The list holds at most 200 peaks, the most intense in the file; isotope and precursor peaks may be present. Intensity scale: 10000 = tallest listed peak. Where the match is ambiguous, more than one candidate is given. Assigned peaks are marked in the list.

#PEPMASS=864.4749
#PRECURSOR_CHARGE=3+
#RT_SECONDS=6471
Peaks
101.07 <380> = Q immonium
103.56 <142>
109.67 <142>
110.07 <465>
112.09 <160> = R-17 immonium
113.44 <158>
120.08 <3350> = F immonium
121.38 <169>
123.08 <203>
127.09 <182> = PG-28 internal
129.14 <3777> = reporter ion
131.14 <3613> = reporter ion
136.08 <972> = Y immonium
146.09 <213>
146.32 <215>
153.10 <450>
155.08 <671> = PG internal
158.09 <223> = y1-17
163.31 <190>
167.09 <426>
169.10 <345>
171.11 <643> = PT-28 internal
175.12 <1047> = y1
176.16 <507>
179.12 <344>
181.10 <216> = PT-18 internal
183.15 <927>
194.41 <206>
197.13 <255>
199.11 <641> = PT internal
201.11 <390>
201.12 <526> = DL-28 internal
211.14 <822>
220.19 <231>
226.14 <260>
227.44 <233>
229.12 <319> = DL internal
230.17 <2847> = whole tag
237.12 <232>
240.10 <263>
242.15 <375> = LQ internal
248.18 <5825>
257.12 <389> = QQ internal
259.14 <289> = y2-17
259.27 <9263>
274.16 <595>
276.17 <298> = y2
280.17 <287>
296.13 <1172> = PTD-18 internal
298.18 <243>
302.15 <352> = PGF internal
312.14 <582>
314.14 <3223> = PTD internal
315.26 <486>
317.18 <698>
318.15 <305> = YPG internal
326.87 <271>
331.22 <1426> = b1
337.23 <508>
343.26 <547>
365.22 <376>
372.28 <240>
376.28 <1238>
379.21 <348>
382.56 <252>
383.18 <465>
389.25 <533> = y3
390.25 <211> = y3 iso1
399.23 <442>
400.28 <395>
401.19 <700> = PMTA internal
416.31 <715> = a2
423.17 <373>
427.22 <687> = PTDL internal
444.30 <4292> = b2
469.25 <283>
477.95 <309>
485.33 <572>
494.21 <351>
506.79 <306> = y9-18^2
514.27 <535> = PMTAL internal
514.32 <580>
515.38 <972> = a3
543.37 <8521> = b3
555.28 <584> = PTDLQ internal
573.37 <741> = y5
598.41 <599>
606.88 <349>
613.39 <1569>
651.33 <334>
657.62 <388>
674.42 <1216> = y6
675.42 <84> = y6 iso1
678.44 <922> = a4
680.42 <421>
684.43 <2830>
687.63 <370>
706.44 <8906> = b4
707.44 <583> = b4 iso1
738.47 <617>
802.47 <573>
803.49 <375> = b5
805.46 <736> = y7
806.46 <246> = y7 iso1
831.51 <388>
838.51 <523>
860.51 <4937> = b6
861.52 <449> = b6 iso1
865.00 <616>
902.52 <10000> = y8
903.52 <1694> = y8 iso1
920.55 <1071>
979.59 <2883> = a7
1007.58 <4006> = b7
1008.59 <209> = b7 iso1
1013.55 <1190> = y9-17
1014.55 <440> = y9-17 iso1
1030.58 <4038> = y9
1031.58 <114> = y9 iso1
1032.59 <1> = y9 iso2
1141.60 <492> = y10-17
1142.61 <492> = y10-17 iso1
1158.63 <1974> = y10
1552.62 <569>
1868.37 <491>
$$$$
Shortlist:
  [+229.1629]-TLVYPGFPTDLQQPMTALLTR | near certain, 99%
PTMs: a TMT 6/10/11-plex tag on the N-terminus; Monoisotopic mass: 2590.4032 Da; Explained intensity: 67%; Bond coverage: 16 of 20; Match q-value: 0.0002; Protein: UDP-N-acetylglucosamine 1-carboxyvinyltransferase 2 (murAB, P19670); Position in protein: 296-316; Measured neutral mass: 2590.403 Da; Order not shown by the fragments: P8-L11, A17-L18

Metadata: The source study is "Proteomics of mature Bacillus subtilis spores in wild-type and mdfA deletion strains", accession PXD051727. Source organism: Bacillus subtilis PY79. The sample: strain: PY79; material: mature spores; extract: high pH reversed-phase peptide fraction; fraction: 8. Protein digestion was performed with trypsin. Data were collected on Orbitrap Fusion.